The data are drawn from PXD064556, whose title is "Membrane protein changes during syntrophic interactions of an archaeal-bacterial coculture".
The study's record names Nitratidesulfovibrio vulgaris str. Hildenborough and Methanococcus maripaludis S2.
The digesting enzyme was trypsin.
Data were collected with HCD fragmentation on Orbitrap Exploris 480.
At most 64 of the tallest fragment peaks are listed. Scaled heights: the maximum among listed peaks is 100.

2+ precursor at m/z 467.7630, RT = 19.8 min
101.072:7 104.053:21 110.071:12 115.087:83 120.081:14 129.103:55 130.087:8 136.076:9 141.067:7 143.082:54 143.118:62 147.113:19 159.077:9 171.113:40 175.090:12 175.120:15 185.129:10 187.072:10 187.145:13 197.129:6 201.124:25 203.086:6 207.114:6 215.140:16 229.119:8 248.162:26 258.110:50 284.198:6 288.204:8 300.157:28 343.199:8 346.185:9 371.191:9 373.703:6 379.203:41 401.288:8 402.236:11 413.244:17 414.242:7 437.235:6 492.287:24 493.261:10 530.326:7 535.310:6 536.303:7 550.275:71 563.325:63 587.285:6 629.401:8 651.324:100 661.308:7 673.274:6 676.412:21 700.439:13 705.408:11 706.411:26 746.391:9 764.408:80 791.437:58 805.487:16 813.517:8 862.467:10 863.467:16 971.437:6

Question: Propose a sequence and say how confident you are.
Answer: AVLTGFNGR
Match confidence: 0.99
Next best: none close

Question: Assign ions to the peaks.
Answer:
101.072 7 unknown
104.053 21 unknown
110.071 12 unknown
115.087 83 unknown
120.081 14 imm F
129.103 55 unknown
130.087 8 unknown
136.076 9 unknown
141.067 7 unknown
143.082 54 unknown
143.118 62 a(2)
147.113 19 unknown
159.077 9 unknown
171.113 40 b(2)
175.090 12 unknown
175.120 15 y(1)
185.129 10 unknown
187.072 10 unknown
187.145 13 unknown
197.129 6 unknown
201.124 25 unknown
203.086 6 unknown
207.114 6 unknown
215.140 16 unknown
229.119 8 unknown
248.162 26 unknown
258.110 50 unknown
284.198 6 b(3)
288.204 8 unknown
300.157 28 unknown
343.199 8 unknown
346.185 9 y(3)
371.191 9 unknown
373.703 6 y(7)-H2O++
379.203 41 unknown
401.288 8 unknown
402.236 11 unknown
413.244 17 unknown
414.242 7 unknown
437.235 6 unknown
492.287 24 unknown
493.261 10 unknown
530.326 7 unknown
535.310 6 unknown
536.303 7 unknown
550.275 71 y(5)
563.325 63 unknown
587.285 6 unknown
629.401 8 unknown
651.324 100 y(6)
661.308 7 unknown
673.274 6 unknown
676.412 21 unknown
700.439 13 unknown
705.408 11 unknown
706.411 26 unknown
746.391 9 y(7)-H2O
764.408 80 y(7)
791.437 58 unknown
805.487 16 unknown
813.517 8 unknown
862.467 10 unknown
863.467 16 unknown
971.437 6 unknown
Probably co-isolated: AADIAIMTK [z=2] - 143.082: b(2), 147.113: y(1), 248.162: y(2), 258.110: b(3), 371.191: b(4), 379.203: y(3), 492.287: y(4), 563.325: y(5), 676.412: y(6), 791.437: y(7)